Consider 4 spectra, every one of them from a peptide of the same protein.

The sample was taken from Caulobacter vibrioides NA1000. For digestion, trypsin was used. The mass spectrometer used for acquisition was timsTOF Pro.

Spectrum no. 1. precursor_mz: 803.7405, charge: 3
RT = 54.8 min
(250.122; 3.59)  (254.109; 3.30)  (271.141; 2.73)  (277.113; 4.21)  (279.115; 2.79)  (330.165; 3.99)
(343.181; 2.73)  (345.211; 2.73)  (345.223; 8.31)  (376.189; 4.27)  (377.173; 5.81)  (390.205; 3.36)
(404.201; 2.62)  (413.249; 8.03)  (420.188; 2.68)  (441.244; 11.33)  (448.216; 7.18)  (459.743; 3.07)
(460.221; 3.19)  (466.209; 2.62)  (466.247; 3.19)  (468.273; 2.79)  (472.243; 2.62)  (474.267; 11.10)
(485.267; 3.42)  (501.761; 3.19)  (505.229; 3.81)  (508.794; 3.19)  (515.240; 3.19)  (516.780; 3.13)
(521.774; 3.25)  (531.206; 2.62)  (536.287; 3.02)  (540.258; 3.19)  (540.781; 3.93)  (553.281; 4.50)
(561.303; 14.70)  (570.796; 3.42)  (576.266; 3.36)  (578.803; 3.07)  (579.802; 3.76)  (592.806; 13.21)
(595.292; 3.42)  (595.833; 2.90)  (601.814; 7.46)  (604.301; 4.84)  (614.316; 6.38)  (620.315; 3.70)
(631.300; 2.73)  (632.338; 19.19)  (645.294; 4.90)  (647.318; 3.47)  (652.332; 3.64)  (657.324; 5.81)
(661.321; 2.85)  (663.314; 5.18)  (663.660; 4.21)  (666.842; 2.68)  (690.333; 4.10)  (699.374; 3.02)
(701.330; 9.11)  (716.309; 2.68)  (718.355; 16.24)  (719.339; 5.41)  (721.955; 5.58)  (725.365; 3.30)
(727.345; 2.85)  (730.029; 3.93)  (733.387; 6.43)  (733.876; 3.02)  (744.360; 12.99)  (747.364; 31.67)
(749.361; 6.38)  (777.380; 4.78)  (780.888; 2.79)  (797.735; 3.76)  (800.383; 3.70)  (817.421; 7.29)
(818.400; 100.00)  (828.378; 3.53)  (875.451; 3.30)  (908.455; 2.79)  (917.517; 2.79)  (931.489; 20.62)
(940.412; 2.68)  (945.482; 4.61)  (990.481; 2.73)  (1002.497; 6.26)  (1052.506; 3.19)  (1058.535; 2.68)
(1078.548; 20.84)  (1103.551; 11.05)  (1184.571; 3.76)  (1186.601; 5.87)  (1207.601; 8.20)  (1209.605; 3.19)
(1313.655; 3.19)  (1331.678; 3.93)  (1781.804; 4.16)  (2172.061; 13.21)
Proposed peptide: AAQAVNYVGAGTVEFIADASEGLR
Certainty: 99%
Annotated peaks: y8 = 818.400; y7 = 747.364; y10 = 1078.548; y9 = 931.489; y6 = 632.338; b7 = 718.355; y5 = 561.303; b5 = 441.244; y4 = 474.267; b12 = 1103.551; b7-NH3 = 701.330; y3 = 345.223; y11 = 1207.601; a5 = 413.249; b8 = 817.421; b11 = 1002.497; y11++ = 604.301; b10 = 945.482; internal VEF = 376.189; internal TVE = 330.165; b14 = 1331.678; precursor-H2O+++ = 797.735; b8-NH3 = 800.383; y11-H2O++ = 595.292; internal EFI = 390.205; b3-NH3 = 254.109; y9++ = 466.247; b14-H2O = 1313.655; b3 = 271.141

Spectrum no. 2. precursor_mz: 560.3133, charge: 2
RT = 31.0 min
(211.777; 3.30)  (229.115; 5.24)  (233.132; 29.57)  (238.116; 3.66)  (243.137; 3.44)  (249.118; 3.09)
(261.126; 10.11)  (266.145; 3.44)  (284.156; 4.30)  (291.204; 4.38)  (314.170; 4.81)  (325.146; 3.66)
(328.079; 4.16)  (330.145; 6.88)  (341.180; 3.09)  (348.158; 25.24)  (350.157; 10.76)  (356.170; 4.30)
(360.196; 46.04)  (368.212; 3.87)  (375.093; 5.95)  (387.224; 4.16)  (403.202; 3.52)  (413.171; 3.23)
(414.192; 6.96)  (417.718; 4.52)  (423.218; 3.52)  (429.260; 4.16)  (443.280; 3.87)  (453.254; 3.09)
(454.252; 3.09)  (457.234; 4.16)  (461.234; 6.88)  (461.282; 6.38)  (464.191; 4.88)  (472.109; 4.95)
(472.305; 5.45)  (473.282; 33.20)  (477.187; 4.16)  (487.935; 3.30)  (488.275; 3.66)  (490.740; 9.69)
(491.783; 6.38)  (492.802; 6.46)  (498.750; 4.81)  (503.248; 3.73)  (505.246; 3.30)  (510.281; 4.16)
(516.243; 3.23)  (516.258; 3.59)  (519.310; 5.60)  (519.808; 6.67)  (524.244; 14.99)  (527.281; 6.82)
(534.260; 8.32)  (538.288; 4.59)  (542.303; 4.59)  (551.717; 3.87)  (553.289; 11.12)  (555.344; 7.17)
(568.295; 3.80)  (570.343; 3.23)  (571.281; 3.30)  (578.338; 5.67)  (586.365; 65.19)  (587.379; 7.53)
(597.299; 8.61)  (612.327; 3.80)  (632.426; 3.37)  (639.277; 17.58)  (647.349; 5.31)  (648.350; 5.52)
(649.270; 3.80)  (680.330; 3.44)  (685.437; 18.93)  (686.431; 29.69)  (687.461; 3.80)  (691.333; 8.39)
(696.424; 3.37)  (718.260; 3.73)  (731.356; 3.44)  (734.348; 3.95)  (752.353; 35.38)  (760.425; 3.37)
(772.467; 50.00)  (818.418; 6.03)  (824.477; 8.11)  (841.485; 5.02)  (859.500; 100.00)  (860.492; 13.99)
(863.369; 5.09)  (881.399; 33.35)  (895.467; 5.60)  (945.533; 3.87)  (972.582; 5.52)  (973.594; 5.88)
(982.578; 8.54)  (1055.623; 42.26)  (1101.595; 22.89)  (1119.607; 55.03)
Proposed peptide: M(ox)LSSVLIANR
Certainty: 99%
Annotated peaks: y8 = 859.500; y5 = 586.365; y7 = 772.467; y3 = 360.196; y4 = 473.282; a2 = 233.132; b3 = 348.158; y6 = 685.437; b2 = 261.126; b5 = 534.260; b3-H2O = 330.145; y9 = 972.582; b6 = 647.349; y8-H2O = 841.485; internal LSSV = 387.224; b7-CH4SO = 696.424; b7 = 760.425; b5-H2O = 516.243

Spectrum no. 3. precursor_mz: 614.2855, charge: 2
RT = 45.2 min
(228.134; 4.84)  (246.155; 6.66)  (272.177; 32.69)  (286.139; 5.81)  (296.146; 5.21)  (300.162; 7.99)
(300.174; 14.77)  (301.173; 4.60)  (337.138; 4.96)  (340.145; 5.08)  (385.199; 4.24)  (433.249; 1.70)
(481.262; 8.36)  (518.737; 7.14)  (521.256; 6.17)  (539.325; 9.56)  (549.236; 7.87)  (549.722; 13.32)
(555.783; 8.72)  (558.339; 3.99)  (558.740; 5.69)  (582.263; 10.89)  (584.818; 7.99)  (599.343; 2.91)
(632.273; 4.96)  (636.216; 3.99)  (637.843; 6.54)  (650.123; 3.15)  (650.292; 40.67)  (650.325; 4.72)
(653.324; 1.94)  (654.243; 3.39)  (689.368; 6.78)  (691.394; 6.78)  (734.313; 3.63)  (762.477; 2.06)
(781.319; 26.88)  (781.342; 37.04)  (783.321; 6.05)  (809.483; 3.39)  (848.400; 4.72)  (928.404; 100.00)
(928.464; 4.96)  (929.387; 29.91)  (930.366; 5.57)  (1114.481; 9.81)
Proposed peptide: IWFMEMNTR
Certainty: 99%
Annotated peaks: y7 = 928.404; y5 = 650.292; y6 = 781.342; a2 = 272.177; b2 = 300.174; y8 = 1114.481; y8-NH3++ = 549.236; y4 = 521.256; y5-H2O = 632.273

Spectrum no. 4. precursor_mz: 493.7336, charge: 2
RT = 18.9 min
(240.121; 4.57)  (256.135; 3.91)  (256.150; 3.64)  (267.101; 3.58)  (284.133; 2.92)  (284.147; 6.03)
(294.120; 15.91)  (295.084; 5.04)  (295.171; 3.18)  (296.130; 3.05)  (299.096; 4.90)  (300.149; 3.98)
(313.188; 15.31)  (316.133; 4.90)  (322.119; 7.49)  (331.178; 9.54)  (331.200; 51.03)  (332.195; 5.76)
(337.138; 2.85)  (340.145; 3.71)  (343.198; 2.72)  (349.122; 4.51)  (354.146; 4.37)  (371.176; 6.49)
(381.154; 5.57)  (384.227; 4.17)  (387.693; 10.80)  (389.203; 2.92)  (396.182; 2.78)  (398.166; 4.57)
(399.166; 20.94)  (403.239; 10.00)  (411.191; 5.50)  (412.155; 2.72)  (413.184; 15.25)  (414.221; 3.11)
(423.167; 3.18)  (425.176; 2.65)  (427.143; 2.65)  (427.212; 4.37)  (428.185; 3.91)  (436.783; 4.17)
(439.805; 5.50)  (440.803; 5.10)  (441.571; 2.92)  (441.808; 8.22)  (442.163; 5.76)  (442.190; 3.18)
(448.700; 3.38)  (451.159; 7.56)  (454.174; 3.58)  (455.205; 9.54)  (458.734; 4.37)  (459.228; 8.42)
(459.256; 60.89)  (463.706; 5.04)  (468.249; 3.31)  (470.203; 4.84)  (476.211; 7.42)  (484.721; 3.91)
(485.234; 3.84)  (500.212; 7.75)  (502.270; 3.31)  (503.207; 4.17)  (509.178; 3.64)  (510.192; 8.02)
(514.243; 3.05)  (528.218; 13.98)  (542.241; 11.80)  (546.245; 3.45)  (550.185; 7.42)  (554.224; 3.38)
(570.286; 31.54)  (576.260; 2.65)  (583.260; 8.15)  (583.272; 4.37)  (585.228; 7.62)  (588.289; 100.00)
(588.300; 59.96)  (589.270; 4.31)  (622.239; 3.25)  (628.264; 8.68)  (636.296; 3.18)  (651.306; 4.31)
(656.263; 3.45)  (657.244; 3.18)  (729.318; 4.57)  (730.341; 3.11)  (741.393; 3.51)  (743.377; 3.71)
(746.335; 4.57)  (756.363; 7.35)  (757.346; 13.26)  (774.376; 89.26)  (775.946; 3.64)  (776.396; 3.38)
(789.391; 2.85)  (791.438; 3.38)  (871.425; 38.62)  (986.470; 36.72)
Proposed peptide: DPWEGAPSK
Certainty: 99%
Annotated peaks: y7 = 774.376; y5 = 459.256; y6 = 588.300; y3 = 331.200; y8 = 871.425; y6-H2O = 570.286; b3 = 399.166; y3-H2O = 313.188; internal PWE = 413.184; b4 = 528.218; y7-NH3 = 757.346; y7++ = 387.693; b4-H2O = 510.192; a4 = 500.212; b5 = 585.228; y7-H2O = 756.363; a3 = 371.176; b3-H2O = 381.154; internal PWEG = 470.203; y8-H2O++ = 427.212; y4-H2O = 384.227; precursor-H2O++ = 484.721; b6 = 656.263

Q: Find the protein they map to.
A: Methylcrotonyl-CoA carboxylase biotin-containing subunit (CCNA_02250, A0A0H3C9X8).

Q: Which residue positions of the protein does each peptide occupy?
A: MLSSVLIANR (1-10), AAQAVNYVGAGTVEFIADASEGLR (262-285), IWFMEMNTR (289-297), DPWEGAPSK (481-489).

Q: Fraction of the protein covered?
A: 52 out of 654 residues (8%).